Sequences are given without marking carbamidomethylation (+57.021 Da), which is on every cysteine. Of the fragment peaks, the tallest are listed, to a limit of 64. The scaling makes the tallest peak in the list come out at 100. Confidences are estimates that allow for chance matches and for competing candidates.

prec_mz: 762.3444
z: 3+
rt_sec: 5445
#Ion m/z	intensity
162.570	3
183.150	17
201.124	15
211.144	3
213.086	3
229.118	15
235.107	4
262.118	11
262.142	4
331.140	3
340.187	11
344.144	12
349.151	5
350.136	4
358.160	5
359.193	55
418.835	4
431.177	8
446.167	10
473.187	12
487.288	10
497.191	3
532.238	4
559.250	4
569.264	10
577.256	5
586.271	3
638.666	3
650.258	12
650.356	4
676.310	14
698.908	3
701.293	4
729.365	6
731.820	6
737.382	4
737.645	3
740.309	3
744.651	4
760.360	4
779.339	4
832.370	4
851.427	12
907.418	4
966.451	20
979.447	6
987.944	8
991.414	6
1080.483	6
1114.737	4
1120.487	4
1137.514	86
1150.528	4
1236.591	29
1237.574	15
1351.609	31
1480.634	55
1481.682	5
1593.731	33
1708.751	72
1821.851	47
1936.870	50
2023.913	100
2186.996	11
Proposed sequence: GGFSDLDLEDVGNDNSYKPDK
Match confidence: high, 99%
Not ruled out: none found
Formula: C97H145N25O39
Monoisotopic mass: 2284.0131 Da
Precursor mass error: -0.8 ppm
From protein: CD99 antigen-like protein 2 (LOC113052078, A0A6P6KIV8)
Position in protein: 158-178
Residues whose order the peaks leave open: G1-F3, D20-K21
Fragment ions: 201.124 is internal DL-CO, 213.086 is internal PD, 229.118 is internal DL, 235.107 is internal FS, 262.118 is b3, 262.142 is y2, 331.140 is b4-H2O, 344.144 is internal DLD, 349.151 is b4, 350.136 is internal FSD, 358.160 is internal DLE, 359.193 is y3, 431.177 is internal SDLD, 446.167 is b5-H2O, 473.187 is internal DLED, 487.288 is y4, 532.238 is y9-NH3^2, 559.250 is b6-H2O, 569.264 is y10^2, 577.256 is b6, 650.356 is y5, 676.310 is y12^2, 731.820 is y13-H2O^2, 737.382 is y6, 851.427 is y7, 966.451 is y8, 1080.483 is y9, 1120.487 is y10-NH3, 1137.514 is y10, 1236.591 is y11, 1351.609 is y12, 1480.634 is y13, 1593.731 is y14, 1708.751 is y15, 1821.851 is y16, 1936.870 is y17, 2023.913 is b19

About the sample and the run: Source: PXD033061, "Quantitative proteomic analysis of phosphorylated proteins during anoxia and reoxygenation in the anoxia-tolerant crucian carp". The biological material was derived from Carassius carassius. Experimental condition: material: brain; extract: phosphopeptides (TiO2 enrichment). Protease used: trypsin. Acquisition instrument: Q Exactive.